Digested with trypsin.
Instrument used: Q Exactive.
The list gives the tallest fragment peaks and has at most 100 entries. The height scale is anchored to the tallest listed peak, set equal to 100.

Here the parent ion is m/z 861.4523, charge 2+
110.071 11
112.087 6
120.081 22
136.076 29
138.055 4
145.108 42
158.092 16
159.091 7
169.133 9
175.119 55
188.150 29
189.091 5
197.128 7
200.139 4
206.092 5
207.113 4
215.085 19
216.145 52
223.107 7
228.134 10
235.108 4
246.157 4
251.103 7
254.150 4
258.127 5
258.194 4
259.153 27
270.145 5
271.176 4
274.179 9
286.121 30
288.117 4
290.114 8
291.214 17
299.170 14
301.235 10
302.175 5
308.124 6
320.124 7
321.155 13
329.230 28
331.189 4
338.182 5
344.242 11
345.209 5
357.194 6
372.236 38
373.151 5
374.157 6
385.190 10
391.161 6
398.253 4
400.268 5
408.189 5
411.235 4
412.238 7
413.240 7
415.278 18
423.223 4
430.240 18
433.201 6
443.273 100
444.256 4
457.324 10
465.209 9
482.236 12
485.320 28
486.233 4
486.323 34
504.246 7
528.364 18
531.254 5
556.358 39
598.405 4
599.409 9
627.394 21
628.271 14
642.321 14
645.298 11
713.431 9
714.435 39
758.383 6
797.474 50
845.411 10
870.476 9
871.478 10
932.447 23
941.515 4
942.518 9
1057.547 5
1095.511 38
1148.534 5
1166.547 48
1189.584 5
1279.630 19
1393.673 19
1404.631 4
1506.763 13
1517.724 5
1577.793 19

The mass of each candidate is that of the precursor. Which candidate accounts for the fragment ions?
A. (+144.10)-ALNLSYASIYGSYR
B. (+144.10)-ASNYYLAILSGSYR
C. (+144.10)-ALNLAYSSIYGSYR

Candidate C.

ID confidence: very strong, 99%
Peak labels: 175.119 -> y1, 338.182 -> y2, 482.236 -> y4, 645.298 -> y5, 758.383 -> y6, 845.411 -> y7, 932.447 -> y8, 1095.511 -> y9, 1166.547 -> y10, 1279.630 -> y11, 1393.673 -> y12, 1506.763 -> y13, 216.145 -> b1, 329.230 -> b2, 443.273 -> b3, 556.358 -> b4, 627.394 -> b5, 158.092 -> y1-NH3, 321.155 -> y2-NH3, 408.189 -> y3-NH3, 465.209 -> y4-NH3, 628.271 -> y5-NH3, 1148.534 -> y10-H2O, 188.150 -> a1, 301.235 -> a2, 415.278 -> a3, 528.364 -> a4, 200.139 -> int(LN-CO), 207.113 -> int(AY-CO), 223.107 -> int(YS-CO), 228.134 -> int(LN), 235.108 -> int(AY), 251.103 -> int(YS), 290.114 -> int(YGS-H2O), 299.170 -> int(NLA), 308.124 -> int(YGS), 112.087 -> imm. R-NH3, 136.076 -> imm. Y, 145.108 -> cleaved tag